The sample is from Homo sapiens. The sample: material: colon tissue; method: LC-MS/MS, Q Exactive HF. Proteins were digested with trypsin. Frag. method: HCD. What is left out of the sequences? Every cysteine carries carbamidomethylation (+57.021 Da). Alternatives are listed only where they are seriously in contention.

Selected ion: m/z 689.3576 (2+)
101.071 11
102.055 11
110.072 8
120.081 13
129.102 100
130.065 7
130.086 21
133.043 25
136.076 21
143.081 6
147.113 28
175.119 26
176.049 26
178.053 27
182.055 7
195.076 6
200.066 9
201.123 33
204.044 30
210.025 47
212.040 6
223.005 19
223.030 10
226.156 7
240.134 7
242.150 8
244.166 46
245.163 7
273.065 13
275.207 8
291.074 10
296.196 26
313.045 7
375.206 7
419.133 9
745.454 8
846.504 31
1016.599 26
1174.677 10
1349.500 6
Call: (+43.01)-CSAGITGTNVVKK
Assignment confidence: high
Modifications: carbamylation on the N-terminus
Molecular formula: C56H100N18O20S
Precursor error: -5.5 ppm
Matched intensity: 48%
Bonds covered: 8 of 12
Neutral mass: 1376.701 Da
Stretches of unproven order: G7-V11
Annotation: y_1-18 (129.102) | y_1-17 (130.086) | imm. C(cam) (133.043) | y_1 (147.113) | a_1 (176.049) | b_1 (204.044) | int AGI (242.150) | b_2-18 (273.065) | y_2 (275.207) | b_2 (291.074) | b_4 (419.133) | y_7 (745.454) | y_8 (846.504) | y_10 (1016.599) | y_12 (1174.677)